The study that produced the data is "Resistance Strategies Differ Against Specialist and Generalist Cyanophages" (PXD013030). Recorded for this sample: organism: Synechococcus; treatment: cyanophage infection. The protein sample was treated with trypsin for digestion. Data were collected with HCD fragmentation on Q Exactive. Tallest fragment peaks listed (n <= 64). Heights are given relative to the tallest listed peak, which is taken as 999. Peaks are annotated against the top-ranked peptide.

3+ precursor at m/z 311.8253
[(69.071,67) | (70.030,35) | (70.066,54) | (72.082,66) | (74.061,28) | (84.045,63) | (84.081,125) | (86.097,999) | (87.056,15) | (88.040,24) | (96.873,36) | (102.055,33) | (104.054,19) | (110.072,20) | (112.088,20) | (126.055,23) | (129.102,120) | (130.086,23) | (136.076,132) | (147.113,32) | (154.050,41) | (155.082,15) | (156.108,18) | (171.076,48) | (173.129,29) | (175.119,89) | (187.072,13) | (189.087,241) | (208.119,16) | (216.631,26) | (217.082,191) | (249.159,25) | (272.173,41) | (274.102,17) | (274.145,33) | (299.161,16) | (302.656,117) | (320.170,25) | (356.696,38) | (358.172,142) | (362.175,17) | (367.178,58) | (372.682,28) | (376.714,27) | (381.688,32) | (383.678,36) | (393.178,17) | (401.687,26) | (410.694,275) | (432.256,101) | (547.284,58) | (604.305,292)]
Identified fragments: y1 = 175.12, y3 = 432.26, y3 2+ = 216.63, y4 = 547.28, y4 2+ = 274.15, y5 = 604.31, y5 2+ = 302.66, y6 2+ = 367.18, y7 2+ = 410.69, y3-NH3 2+ = 208.12, y6-H2O 2+ = 358.17, y7-H2O 2+ = 401.69, a2 = 173.13, internal-EG = 187.07, internal-SE-CO = 189.09, internal-SE = 217.08, internal-SEG = 274.10, imm(E-H2O) = 84.05, imm(K-NH3) = 84.08, imm(L/I) = 86.10, imm(E) = 102.06, imm(R-NH3) = 112.09
Proposed peptide: ISEGN[+0.9840]KER
Reliability: 0.99
Mods: deamidation on N5
Chemical formula: C37H64N12O16
Calculated mass: 932.4563 Da
Bond coverage: 6 of 7
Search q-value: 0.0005
Measured neutral mass: 932.454 Da